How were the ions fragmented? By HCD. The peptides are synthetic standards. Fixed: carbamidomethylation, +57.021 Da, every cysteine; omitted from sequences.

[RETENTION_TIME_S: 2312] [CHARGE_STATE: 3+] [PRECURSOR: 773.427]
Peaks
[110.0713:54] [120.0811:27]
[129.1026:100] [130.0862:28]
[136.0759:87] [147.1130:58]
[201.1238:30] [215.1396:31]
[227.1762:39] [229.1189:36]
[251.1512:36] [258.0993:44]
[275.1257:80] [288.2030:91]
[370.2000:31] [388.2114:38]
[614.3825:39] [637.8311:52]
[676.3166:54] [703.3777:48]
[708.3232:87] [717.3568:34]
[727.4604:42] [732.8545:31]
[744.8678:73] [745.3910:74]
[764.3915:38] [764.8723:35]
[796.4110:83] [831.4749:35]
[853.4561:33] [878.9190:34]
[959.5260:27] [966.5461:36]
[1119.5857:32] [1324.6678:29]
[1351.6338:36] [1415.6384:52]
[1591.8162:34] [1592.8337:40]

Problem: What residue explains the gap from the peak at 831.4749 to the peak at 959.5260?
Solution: Observed difference: 128.0511. Matching residue: glutamine (Q). Residue mass: 128.0586.

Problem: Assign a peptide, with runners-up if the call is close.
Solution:
  HHILILPAVDSYQKSVNDLR - 0.99

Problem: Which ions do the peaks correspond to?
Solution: y2 288.2030; imm(Y) 136.0759; y14++ 796.4110; b2 275.1257; imm(H) 110.0713; y6 703.3777; b6 727.4604; b5 614.3825; b3 388.2114; b4++ 251.1512; y7 831.4749; y14 1591.8162; b3-H2O 370.2000; y11 1324.6678; y8 959.5260